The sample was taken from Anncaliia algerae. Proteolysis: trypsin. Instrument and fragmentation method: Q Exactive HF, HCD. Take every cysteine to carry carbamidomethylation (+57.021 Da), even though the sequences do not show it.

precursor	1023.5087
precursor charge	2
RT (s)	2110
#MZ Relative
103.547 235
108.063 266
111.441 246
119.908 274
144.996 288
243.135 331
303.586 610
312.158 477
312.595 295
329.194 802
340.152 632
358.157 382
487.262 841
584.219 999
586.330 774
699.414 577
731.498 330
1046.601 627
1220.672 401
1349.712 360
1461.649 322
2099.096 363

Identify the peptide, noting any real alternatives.
1) [-17.0265]-QDIEDLESSPHIIVGTPGR (confident, 99%)

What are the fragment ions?
  329.19 y3
  487.26 y5
  586.33 y6
  699.41 y7
  1046.60 y10
  1220.67 y12
  1349.71 y13
  340.15 b3
  584.22 b5
  312.16 a3
  243.14 int IE